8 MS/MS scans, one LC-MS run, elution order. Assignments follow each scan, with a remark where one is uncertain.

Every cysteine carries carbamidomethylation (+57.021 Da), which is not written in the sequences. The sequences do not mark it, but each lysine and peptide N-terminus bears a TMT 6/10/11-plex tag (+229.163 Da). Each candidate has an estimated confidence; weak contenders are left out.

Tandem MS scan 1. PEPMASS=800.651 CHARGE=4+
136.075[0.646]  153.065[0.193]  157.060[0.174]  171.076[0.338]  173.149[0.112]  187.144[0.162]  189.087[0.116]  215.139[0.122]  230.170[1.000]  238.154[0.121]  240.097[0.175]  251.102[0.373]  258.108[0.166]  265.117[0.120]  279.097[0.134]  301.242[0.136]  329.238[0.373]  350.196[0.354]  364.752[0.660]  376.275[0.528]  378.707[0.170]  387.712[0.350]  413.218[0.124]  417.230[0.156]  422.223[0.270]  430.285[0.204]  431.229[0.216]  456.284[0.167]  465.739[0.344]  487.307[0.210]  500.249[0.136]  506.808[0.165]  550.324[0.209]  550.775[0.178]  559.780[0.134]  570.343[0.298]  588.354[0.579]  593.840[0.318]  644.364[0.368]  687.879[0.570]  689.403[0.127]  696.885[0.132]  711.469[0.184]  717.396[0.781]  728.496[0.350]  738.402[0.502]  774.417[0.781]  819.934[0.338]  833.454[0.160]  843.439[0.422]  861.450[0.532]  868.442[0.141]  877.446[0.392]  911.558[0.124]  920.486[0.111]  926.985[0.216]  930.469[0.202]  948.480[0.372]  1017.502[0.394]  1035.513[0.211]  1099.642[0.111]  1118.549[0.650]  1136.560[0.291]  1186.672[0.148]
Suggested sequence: VTGTEGSSSTLVDYTSTSSTGGS(ph)PVRK (confident)
Explained intensity: 81%
Backbone bonds with an ion: 12 of 26
Measured neutral mass: 3198.575 Da
Assignments:
136.075[0.646] [imm(Y)]  153.065[0.193] [?]  157.060[0.174] [?]  171.076[0.338] [internal ST-H2O]  173.149[0.112] [?]  187.144[0.162] [internal TL-CO]  189.087[0.116] [internal ST]  215.139[0.122] [internal TL]  230.170[1.000] [tag ion]  238.154[0.121] [?]  240.097[0.175] [?]  251.102[0.373] [internal DY-CO]  258.108[0.166] [?]  265.117[0.120] [internal YT]  279.097[0.134] [internal DY]  301.242[0.136] [a1]  329.238[0.373] [b1]  350.196[0.354] [?]  364.752[0.660] [y4++]  376.275[0.528] [y1]  378.707[0.170] [?]  387.712[0.350] [?]  413.218[0.124] [?]  417.230[0.156] [?]  422.223[0.270] [?]  430.285[0.204] [b2]  431.229[0.216] [?]  456.284[0.167] [y7-H3PO4++]  465.739[0.344] [?]  487.307[0.210] [b3]  500.249[0.136] [?]  506.808[0.165] [y8-H3PO4++]  550.324[0.209] [y9-H3PO4++]  550.775[0.178] [?]  559.780[0.134] [?]  570.343[0.298] [b4-H2O]  588.354[0.579] [b4]  593.840[0.318] [y10-H3PO4++]  644.364[0.368] [y11-H3PO4++]  687.879[0.570] [y12-H3PO4++]  689.403[0.127] [a5]  696.885[0.132] [?]  711.469[0.184] [y4-NH3]  717.396[0.781] [b5]  728.496[0.350] [y4]  738.402[0.502] [y13-H3PO4++]  774.417[0.781] [b6]  819.934[0.338] [y14-H3PO4++]  833.454[0.160] [a7]  843.439[0.422] [b7-H2O]  861.450[0.532] [b7]  868.442[0.141] [?]  877.446[0.392] [y15-H3PO4++]  911.558[0.124] [y7-H3PO4]  920.486[0.111] [a8]  926.985[0.216] [y16-H3PO4++]  930.469[0.202] [b8-H2O]  948.480[0.372] [b8]  1017.502[0.394] [b9-H2O]  1035.513[0.211] [b9]  1099.642[0.111] [y9-H3PO4]  1118.549[0.650] [b10-H2O]  1136.560[0.291] [b10]  1186.672[0.148] [y10-H3PO4]

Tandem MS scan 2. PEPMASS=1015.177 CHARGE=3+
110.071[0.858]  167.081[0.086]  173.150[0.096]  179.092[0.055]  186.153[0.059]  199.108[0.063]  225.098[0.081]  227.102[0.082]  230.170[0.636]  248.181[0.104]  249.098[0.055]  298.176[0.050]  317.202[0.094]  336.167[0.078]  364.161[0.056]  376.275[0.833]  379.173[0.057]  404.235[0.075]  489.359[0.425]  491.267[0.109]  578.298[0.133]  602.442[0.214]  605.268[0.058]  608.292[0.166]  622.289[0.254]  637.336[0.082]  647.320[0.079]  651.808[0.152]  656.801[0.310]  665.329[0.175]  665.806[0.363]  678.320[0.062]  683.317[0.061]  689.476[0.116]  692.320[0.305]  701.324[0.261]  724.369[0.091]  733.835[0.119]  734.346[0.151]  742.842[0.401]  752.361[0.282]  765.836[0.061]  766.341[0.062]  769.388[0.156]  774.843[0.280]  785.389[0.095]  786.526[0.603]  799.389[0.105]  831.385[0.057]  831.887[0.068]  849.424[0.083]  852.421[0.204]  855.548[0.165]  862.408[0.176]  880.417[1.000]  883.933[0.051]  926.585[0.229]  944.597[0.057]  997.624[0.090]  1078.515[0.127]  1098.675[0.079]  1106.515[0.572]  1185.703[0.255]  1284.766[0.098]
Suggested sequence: SSSSSSQPEHSAM(ox)LVSTAAS(ph)PSLIK (confident)
Explained intensity: 83%
Backbone bonds with an ion: 18 of 24
Measured neutral mass: 3042.509 Da
Assignments:
110.071[0.858] [imm(H)]  167.081[0.086] [?]  173.150[0.096] [?]  179.092[0.055] [?]  186.153[0.059] [?]  199.108[0.063] [internal PE-CO]  225.098[0.081] [internal HS]  227.102[0.082] [internal PE]  230.170[0.636] [tag ion]  248.181[0.104] [?]  249.098[0.055] [?]  298.176[0.050] [internal PSL]  317.202[0.094] [b1]  336.167[0.078] [?]  364.161[0.056] [internal PEH]  376.275[0.833] [y1]  379.173[0.057] [?]  404.235[0.075] [b2]  489.359[0.425] [y2]  491.267[0.109] [b3]  578.298[0.133] [b4]  602.442[0.214] [y3]  605.268[0.058] [?]  608.292[0.166] [?]  622.289[0.254] [b10++]  637.336[0.082] [a5]  647.320[0.079] [b5-H2O]  651.808[0.152] [?]  656.801[0.310] [b11-H2O++]  665.329[0.175] [b5]  665.806[0.363] [b11++]  678.320[0.062] [?]  683.317[0.061] [?]  689.476[0.116] [y4]  692.320[0.305] [b12-H2O++]  701.324[0.261] [b12++]  724.369[0.091] [a6]  733.835[0.119] [?]  734.346[0.151] [b6-H2O]  742.842[0.401] [?]  752.361[0.282] [b6]  765.836[0.061] [b13-H2O++]  766.341[0.062] [b13-H2O++ isotope]  769.388[0.156] [?]  774.843[0.280] [b13++]  785.389[0.095] [?]  786.526[0.603] [y5]  799.389[0.105] [?]  831.385[0.057] [b14++]  831.887[0.068] [b14++ isotope]  849.424[0.083] [?]  852.421[0.204] [a7]  855.548[0.165] [y6-H3PO4]  862.408[0.176] [b7-H2O]  880.417[1.000] [b7]  883.933[0.051] [?]  926.585[0.229] [y7-H3PO4]  944.597[0.057] [?]  997.624[0.090] [y8-H3PO4]  1078.515[0.127] [a9]  1098.675[0.079] [y9-H3PO4]  1106.515[0.572] [b9]  1185.703[0.255] [y10-H3PO4]  1284.766[0.098] [y11-H3PO4]

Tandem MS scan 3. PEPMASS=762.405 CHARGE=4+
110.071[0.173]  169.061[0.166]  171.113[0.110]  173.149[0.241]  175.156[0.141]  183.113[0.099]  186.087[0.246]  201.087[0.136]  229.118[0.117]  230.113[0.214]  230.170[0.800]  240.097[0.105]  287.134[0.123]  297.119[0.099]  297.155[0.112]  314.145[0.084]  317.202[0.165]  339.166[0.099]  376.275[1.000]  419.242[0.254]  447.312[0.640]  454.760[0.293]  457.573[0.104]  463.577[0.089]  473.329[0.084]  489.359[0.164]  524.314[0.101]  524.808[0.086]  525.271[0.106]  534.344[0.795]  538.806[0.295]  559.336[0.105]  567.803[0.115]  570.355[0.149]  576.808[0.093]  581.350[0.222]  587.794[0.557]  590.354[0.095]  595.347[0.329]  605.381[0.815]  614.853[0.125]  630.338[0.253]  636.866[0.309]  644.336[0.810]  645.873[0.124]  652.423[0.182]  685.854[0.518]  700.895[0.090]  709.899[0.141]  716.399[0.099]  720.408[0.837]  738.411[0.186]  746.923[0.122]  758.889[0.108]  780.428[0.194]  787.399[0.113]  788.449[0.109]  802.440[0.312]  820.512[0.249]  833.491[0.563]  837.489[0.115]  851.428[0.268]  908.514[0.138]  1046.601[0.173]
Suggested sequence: SPRPTS(ph)APAITQGQVAEGGVLDASAK (leaning); or SPRPT(ph)SAPAITQGQVAEGGVLDASAK (doubtful)
Measured neutral mass: 3045.591 Da
Assignments for the leading candidate:
110.071[0.173] [?]  169.061[0.166] [?]  171.113[0.110] [internal VA]  173.149[0.241] [?]  175.156[0.141] [?]  183.113[0.099] [?]  186.087[0.246] [internal QG]  201.087[0.136] [internal AE]  229.118[0.117] [internal LD]  230.113[0.214] [internal TQ]  230.170[0.800] [tag ion]  240.097[0.105] [?]  287.134[0.123] [internal TQG]  297.119[0.099] [?]  297.155[0.112] [?]  314.145[0.084] [internal QGQ]  317.202[0.165] [b1]  339.166[0.099] [?]  376.275[1.000] [y1]  419.242[0.254] [b6-H3PO4++]  447.312[0.640] [y2]  454.760[0.293] [b7-H3PO4++]  457.573[0.104] [?]  463.577[0.089] [?]  473.329[0.084] [?]  489.359[0.164] [?]  524.314[0.101] [?]  524.808[0.086] [?]  525.271[0.106] [?]  534.344[0.795] [y3]  538.806[0.295] [b9-H3PO4++]  559.336[0.105] [?]  567.803[0.115] [?]  570.355[0.149] [b3]  576.808[0.093] [?]  581.350[0.222] [?]  587.794[0.557] [b9++]  590.354[0.095] [?]  595.347[0.329] [b10-H3PO4++]  605.381[0.815] [y4]  614.853[0.125] [?]  630.338[0.253] [?]  636.866[0.309] [?]  644.336[0.810] [b10++]  645.873[0.124] [b11-H3PO4++]  652.423[0.182] [?]  685.854[0.518] [b11-H2O++]  700.895[0.090] [?]  709.899[0.141] [b12-H3PO4++]  716.399[0.099] [?]  720.408[0.837] [y5]  738.411[0.186] [b13-H3PO4++]  746.923[0.122] [?]  758.889[0.108] [b12++]  780.428[0.194] [?]  787.399[0.113] [b13++]  788.449[0.109] [?]  802.440[0.312] [b14-H3PO4++]  820.512[0.249] [?]  833.491[0.563] [y6]  837.489[0.115] [?]  851.428[0.268] [b14++]  908.514[0.138] [b7-H3PO4]  1046.601[0.173] [y9]

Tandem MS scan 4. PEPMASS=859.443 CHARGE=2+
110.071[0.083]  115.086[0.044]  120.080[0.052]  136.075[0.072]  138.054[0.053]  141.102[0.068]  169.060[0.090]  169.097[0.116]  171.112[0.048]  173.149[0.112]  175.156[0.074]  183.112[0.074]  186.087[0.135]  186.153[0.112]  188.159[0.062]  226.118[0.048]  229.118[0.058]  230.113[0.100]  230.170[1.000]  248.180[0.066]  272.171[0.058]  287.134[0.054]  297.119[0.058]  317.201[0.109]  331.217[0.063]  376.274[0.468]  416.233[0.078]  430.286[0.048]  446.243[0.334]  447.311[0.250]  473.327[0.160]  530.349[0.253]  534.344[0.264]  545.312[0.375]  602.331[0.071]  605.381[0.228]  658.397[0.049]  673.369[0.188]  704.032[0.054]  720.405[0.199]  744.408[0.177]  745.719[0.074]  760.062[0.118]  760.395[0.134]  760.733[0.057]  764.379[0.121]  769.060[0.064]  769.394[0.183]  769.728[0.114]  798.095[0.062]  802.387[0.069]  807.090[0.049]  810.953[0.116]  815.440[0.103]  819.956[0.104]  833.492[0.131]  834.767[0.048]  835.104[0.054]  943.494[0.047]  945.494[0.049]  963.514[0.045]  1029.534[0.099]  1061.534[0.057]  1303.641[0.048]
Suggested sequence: TDVIS(ph)DTFPGK (tentative); or TDVISDT(ph)FPGK (doubtful)
Measured neutral mass: 1716.871 Da
Assignments for the leading candidate:
110.071[0.083] [?]  115.086[0.044] [?]  120.080[0.052] [imm(F)]  136.075[0.072] [?]  138.054[0.053] [?]  141.102[0.068] [?]  169.060[0.090] [?]  169.097[0.116] [?]  171.112[0.048] [?]  173.149[0.112] [?]  175.156[0.074] [?]  183.112[0.074] [?]  186.087[0.135] [?]  186.153[0.112] [?]  188.159[0.062] [?]  226.118[0.048] [?]  229.118[0.058] [?]  230.113[0.100] [?]  230.170[1.000] [tag ion]  248.180[0.066] [?]  272.171[0.058] [?]  287.134[0.054] [?]  297.119[0.058] [?]  317.201[0.109] [?]  331.217[0.063] [b1]  376.274[0.468] [y1]  416.233[0.078] [?]  430.286[0.048] [?]  446.243[0.334] [b2]  447.311[0.250] [?]  473.327[0.160] [?]  530.349[0.253] [y3]  534.344[0.264] [?]  545.312[0.375] [b3]  602.331[0.071] [?]  605.381[0.228] [?]  658.397[0.049] [b4]  673.369[0.188] [?]  704.032[0.054] [?]  720.405[0.199] [?]  744.408[0.177] [?]  745.719[0.074] [?]  760.062[0.118] [?]  760.395[0.134] [?]  760.733[0.057] [?]  764.379[0.121] [?]  769.060[0.064] [?]  769.394[0.183] [?]  769.728[0.114] [?]  798.095[0.062] [?]  802.387[0.069] [?]  807.090[0.049] [?]  810.953[0.116] [?]  815.440[0.103] [?]  819.956[0.104] [?]  833.492[0.131] [?]  834.767[0.048] [?]  835.104[0.054] [?]  943.494[0.047] [b7-H3PO4]  945.494[0.049] [?]  963.514[0.045] [?]  1029.534[0.099] [?]  1061.534[0.057] [?]  1303.641[0.048] [?]

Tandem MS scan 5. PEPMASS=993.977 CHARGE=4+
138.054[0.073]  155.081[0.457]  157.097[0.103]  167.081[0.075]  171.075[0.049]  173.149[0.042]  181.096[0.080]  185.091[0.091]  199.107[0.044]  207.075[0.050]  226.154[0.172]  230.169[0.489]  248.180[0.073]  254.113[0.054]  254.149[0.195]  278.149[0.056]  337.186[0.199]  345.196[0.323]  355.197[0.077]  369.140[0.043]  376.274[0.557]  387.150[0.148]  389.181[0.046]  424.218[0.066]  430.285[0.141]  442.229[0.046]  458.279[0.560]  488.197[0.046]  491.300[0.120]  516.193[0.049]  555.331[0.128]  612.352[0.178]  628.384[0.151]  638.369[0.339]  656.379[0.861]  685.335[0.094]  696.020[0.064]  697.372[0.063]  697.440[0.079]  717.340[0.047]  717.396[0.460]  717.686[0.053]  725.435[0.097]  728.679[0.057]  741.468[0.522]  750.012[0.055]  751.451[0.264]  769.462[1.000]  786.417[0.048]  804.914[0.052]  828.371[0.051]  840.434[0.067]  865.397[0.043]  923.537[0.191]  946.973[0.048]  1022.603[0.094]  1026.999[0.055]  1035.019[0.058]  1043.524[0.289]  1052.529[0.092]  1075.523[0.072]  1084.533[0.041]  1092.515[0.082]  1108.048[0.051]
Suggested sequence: DLPTIPGVTSPSSDEPPM(ox)EASQSHLRNS(ph)PEDK (fairly confident); or DLPTIPGVTSPSSDEPPM(ox)EASQS(ph)HLRNSPEDK (doubtful)
Explained intensity: 77%
Backbone bonds with an ion: 11 of 31
Measured neutral mass: 3971.879 Da
Assignments for the leading candidate:
138.054[0.073] [?]  155.081[0.457] [internal PG]  157.097[0.103] [internal GV]  167.081[0.075] [internal SP-H2O]  171.075[0.049] [?]  173.149[0.042] [?]  181.096[0.080] [internal PT-H2O]  185.091[0.091] [internal SP]  199.107[0.044] [internal PT]  207.075[0.050] [?]  226.154[0.172] [?]  230.169[0.489] [tag ion]  248.180[0.073] [?]  254.113[0.054] [?]  254.149[0.195] [internal PGV]  278.149[0.056] [?]  337.186[0.199] [?]  345.196[0.323] [b1]  355.197[0.077] [internal PGVT]  369.140[0.043] [?]  376.274[0.557] [y1]  387.150[0.148] [internal PSSD]  389.181[0.046] [?]  424.218[0.066] [?]  430.285[0.141] [a2]  442.229[0.046] [internal PGVTS]  458.279[0.560] [b2]  488.197[0.046] [?]  491.300[0.120] [y2]  516.193[0.049] [internal PSSDE]  555.331[0.128] [b3]  612.352[0.178] [?]  628.384[0.151] [a4]  638.369[0.339] [b4-H2O]  656.379[0.861] [b4]  685.335[0.094] [?]  696.020[0.064] [?]  697.372[0.063] [y10-H3PO4++]  697.440[0.079] [?]  717.340[0.047] [?]  717.396[0.460] [y4]  717.686[0.053] [?]  725.435[0.097] [?]  728.679[0.057] [?]  741.468[0.522] [a5]  750.012[0.055] [y17+++]  751.451[0.264] [b5-H2O]  769.462[1.000] [b5]  786.417[0.048] [y5-H3PO4]  804.914[0.052] [y12-H3PO4++]  828.371[0.051] [?]  840.434[0.067] [y13-H3PO4++]  865.397[0.043] [?]  923.537[0.191] [b7]  946.973[0.048] [?]  1022.603[0.094] [b8]  1026.999[0.055] [y16-H3PO4++]  1035.019[0.058] [?]  1043.524[0.289] [?]  1052.529[0.092] [?]  1075.523[0.072] [y17-H3PO4++]  1084.533[0.041] [?]  1092.515[0.082] [?]  1108.048[0.051] [?]

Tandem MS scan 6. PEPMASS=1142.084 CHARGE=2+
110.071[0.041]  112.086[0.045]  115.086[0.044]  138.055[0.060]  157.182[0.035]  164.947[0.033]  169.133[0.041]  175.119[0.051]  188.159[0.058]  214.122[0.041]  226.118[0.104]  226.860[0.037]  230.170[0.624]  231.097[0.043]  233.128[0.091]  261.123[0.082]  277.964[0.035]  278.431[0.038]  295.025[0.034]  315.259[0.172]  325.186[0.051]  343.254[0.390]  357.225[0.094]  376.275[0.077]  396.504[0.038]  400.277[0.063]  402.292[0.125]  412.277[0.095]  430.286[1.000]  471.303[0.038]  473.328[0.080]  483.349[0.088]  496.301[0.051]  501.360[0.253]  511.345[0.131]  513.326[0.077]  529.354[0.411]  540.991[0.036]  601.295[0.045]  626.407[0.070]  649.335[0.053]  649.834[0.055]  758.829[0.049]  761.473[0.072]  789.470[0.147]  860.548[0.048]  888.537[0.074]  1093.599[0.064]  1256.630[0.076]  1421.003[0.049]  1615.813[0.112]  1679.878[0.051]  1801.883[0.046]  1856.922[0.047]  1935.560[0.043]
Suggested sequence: LSVPYVPQVTDEDRLS(ph)R (fairly confident)
Explained intensity: 71%
Backbone bonds with an ion: 7 of 16
Measured neutral mass: 2282.153 Da
Assignments:
110.071[0.041] [?]  112.086[0.045] [imm(R-NH3)]  115.086[0.044] [?]  138.055[0.060] [?]  157.182[0.035] [?]  164.947[0.033] [?]  169.133[0.041] [?]  175.119[0.051] [y1]  188.159[0.058] [?]  214.122[0.041] [?]  226.118[0.104] [internal PQ]  226.860[0.037] [?]  230.170[0.624] [tag ion]  231.097[0.043] [?]  233.128[0.091] [internal PY-CO]  261.123[0.082] [internal PY]  277.964[0.035] [?]  278.431[0.038] [?]  295.025[0.034] [?]  315.259[0.172] [a1]  325.186[0.051] [internal VPQ]  343.254[0.390] [b1]  357.225[0.094] [y3-H3PO4]  376.275[0.077] [?]  396.504[0.038] [?]  400.277[0.063] [?]  402.292[0.125] [a2]  412.277[0.095] [b2-H2O]  430.286[1.000] [b2]  471.303[0.038] [?]  473.328[0.080] [?]  483.349[0.088] [?]  496.301[0.051] [?]  501.360[0.253] [a3]  511.345[0.131] [b3-H2O]  513.326[0.077] [y4-H3PO4]  529.354[0.411] [b3]  540.991[0.036] [?]  601.295[0.045] [?]  626.407[0.070] [b4]  649.335[0.053] [?]  649.834[0.055] [?]  758.829[0.049] [?]  761.473[0.072] [a5]  789.470[0.147] [b5]  860.548[0.048] [a6]  888.537[0.074] [b6]  1093.599[0.064] [?]  1256.630[0.076] [?]  1421.003[0.049] [?]  1615.813[0.112] [?]  1679.878[0.051] [?]  1801.883[0.046] [?]  1856.922[0.047] [?]  1935.560[0.043] [?]

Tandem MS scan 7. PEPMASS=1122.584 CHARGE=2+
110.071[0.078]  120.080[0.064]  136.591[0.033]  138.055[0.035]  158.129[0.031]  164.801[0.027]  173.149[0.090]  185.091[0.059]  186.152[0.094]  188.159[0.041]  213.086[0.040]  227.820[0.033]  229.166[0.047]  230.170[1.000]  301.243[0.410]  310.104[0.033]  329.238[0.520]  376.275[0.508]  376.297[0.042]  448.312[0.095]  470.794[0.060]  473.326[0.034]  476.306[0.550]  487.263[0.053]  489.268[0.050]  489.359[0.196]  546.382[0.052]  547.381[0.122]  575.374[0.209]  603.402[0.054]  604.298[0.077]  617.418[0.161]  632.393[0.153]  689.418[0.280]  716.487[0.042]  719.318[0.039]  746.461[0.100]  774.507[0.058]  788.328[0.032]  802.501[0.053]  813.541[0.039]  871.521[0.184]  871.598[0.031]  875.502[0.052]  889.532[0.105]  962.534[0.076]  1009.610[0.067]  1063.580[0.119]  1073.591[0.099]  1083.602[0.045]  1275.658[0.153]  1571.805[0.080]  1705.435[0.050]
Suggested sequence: VFVGGLS(ph)PDTSEEQIK (confident)
Explained intensity: 80%
Backbone bonds with an ion: 14 of 15
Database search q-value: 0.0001
Measured neutral mass: 2243.153 Da
Assignments:
110.071[0.078] [?]  120.080[0.064] [imm(F)]  136.591[0.033] [?]  138.055[0.035] [?]  158.129[0.031] [?]  164.801[0.027] [?]  173.149[0.090] [?]  185.091[0.059] [internal PD-CO]  186.152[0.094] [?]  188.159[0.041] [?]  213.086[0.040] [internal PD]  227.820[0.033] [?]  229.166[0.047] [?]  230.170[1.000] [tag ion]  301.243[0.410] [a1]  310.104[0.033] [?]  329.238[0.520] [b1]  376.275[0.508] [y1]  376.297[0.042] [?]  448.312[0.095] [a2]  470.794[0.060] [?]  473.326[0.034] [?]  476.306[0.550] [b2]  487.263[0.053] [?]  489.268[0.050] [?]  489.359[0.196] [y2]  546.382[0.052] [?]  547.381[0.122] [a3]  575.374[0.209] [b3]  603.402[0.054] [?]  604.298[0.077] [?]  617.418[0.161] [y3]  632.393[0.153] [b4]  689.418[0.280] [b5]  716.487[0.042] [?]  719.318[0.039] [?]  746.461[0.100] [y4]  774.507[0.058] [a6]  788.328[0.032] [?]  802.501[0.053] [b6]  813.541[0.039] [?]  871.521[0.184] [b7-H3PO4]  871.598[0.031] [?]  875.502[0.052] [y5]  889.532[0.105] [?]  962.534[0.076] [y6]  1009.610[0.067] [?]  1063.580[0.119] [y7]  1073.591[0.099] [parent-H3PO4++]  1083.602[0.045] [b9-H3PO4]  1275.658[0.153] [y9]  1571.805[0.080] [y13-H3PO4]  1705.435[0.050] [?]

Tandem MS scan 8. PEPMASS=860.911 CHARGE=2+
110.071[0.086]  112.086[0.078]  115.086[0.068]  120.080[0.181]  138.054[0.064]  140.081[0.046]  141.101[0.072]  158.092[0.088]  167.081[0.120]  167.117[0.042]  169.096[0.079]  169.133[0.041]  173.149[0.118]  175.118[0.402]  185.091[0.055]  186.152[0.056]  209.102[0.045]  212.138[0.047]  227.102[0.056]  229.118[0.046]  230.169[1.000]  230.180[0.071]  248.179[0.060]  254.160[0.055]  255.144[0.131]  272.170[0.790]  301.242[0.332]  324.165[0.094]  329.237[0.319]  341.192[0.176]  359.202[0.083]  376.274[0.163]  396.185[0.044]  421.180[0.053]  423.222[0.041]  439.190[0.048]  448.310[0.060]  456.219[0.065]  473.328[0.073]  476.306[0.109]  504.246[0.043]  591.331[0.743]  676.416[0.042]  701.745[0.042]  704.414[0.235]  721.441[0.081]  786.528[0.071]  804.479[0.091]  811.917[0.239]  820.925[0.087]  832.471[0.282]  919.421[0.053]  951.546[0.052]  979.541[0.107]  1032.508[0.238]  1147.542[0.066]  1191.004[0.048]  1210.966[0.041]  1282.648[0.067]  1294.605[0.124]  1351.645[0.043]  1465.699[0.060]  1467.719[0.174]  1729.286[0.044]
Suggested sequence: VFDLQFSTDS(ph)PR (confident)
Explained intensity: 73%
Backbone bonds with an ion: 9 of 11
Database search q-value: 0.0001
Measured neutral mass: 1719.807 Da
Assignments:
110.071[0.086] [?]  112.086[0.078] [imm(R-NH3)]  115.086[0.068] [?]  120.080[0.181] [imm(F)]  138.054[0.064] [?]  140.081[0.046] [?]  141.101[0.072] [?]  158.092[0.088] [y1-NH3]  167.081[0.120] [?]  167.117[0.042] [?]  169.096[0.079] [?]  169.133[0.041] [?]  173.149[0.118] [?]  175.118[0.402] [y1]  185.091[0.055] [?]  186.152[0.056] [?]  209.102[0.045] [?]  212.138[0.047] [?]  227.102[0.056] [?]  229.118[0.046] [internal DL]  230.169[1.000] [tag ion]  230.180[0.071] [?]  248.179[0.060] [?]  254.160[0.055] [y2-H2O]  255.144[0.131] [y2-NH3]  272.170[0.790] [y2]  301.242[0.332] [a1]  324.165[0.094] [?]  329.237[0.319] [b1]  341.192[0.176] [y3-H3PO4]  359.202[0.083] [?]  376.274[0.163] [?]  396.185[0.044] [y7-H3PO4++]  421.180[0.053] [?]  423.222[0.041] [?]  439.190[0.048] [?]  448.310[0.060] [a2]  456.219[0.065] [y4-H3PO4]  473.328[0.073] [?]  476.306[0.109] [b2]  504.246[0.043] [internal FDLQ]  591.331[0.743] [b3]  676.416[0.042] [a4]  701.745[0.042] [?]  704.414[0.235] [b4]  721.441[0.081] [?]  786.528[0.071] [?]  804.479[0.091] [a5]  811.917[0.239] [parent-H3PO4++]  820.925[0.087] [?]  832.471[0.282] [b5]  919.421[0.053] [y8-H3PO4]  951.546[0.052] [a6]  979.541[0.107] [b6]  1032.508[0.238] [y9-H3PO4]  1147.542[0.066] [y10-H3PO4]  1191.004[0.048] [?]  1210.966[0.041] [?]  1282.648[0.067] [b9]  1294.605[0.124] [y11-H3PO4]  1351.645[0.043] [?]  1465.699[0.060] [?]  1467.719[0.174] [?]  1729.286[0.044] [?]

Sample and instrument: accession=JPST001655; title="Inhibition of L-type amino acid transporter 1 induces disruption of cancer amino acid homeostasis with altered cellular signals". Source organism: Homo sapiens. Phosphoproteomics of three human biliary tract cancer cell lines treated briefly with the LAT1 inhibitor JPH203 versus untreated controls. Cells were treated for 15 or 30 minutes to find immediate phosphorylation signaling changes. Conditions of this sample: material: biliary tract cancer cells; strain: KKU-100; time: 15 min; extract: Fe(III)-IMAC phosphopeptide enrichment. Enzyme used for proteolysis: trypsin. Instrument = Q Exactive.